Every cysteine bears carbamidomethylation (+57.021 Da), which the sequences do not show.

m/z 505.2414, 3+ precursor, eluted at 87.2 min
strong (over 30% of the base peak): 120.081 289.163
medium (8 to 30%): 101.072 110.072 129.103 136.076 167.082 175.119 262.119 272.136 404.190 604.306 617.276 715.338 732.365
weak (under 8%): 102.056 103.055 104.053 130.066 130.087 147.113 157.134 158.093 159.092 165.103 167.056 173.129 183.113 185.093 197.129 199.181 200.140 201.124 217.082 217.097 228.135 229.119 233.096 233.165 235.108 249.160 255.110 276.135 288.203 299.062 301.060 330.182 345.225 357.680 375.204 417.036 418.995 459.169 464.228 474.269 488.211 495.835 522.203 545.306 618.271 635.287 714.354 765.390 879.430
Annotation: 175.119: y1, 289.163: y2, 404.190: y3, 604.306: y5, 732.365: y6, 879.430: y7, 522.203: b4, 635.287: b5, 158.093: y1-NH3, 272.136: y2-NH3, 488.211: y4-NH3, 714.354: y6-H2O, 715.338: y6-NH3, 357.680: y6-H2O++, 617.276: b5-H2O, 102.056: a1, 233.096: a2, 173.129: int VT-CO, 183.113: int VT-H2O, 200.140: int NL-CO, 201.124: int VT, 217.082: int TD, 228.135: int NL, 262.119: int FN, 276.135: int FQ, 375.204: int FNL, 101.072: imm Q, 104.053: imm M, 120.081: imm F
Leading candidate: EMFNLFQVTDNR (confidence 99%)
Mods: none
Monoisotopic mass: 1512.7031 Da
Share of listed intensity explained: 68%
Bond coverage: 7 of 11
Protein match: Death-inducer obliterator 1 (DIDO1, Q9BTC0)
Position in protein: 709-720
Species: Homo sapiens
Order taken from the database: E1-N4, V8-T9

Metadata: The material is from Homo sapiens. Conditions of this sample: material: bladder tissue; method: LC-MS/MS, Q Exactive HF. Digestion: trypsin. Fragmentation = HCD.